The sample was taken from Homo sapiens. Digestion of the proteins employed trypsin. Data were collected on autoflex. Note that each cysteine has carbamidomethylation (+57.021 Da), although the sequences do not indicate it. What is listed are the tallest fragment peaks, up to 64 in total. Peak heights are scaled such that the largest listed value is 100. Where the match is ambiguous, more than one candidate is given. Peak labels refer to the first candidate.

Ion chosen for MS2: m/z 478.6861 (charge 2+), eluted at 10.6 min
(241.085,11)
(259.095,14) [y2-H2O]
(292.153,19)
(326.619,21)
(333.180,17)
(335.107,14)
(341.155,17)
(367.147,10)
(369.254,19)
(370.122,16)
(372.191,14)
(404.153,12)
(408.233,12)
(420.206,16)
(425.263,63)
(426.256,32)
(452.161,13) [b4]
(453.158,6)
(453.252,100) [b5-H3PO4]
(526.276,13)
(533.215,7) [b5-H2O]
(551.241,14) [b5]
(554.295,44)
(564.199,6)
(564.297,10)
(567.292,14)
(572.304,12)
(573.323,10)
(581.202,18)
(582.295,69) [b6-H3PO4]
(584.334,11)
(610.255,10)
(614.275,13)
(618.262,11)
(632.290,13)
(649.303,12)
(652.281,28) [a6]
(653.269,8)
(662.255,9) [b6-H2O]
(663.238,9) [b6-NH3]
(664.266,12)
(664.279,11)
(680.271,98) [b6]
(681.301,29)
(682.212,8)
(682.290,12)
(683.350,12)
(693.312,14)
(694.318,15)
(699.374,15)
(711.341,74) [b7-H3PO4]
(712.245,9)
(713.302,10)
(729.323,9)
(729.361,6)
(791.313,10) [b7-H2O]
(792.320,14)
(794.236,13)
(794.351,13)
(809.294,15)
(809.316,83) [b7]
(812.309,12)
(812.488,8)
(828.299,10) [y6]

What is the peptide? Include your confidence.
GARS[+79.9663]VEEE [0.98]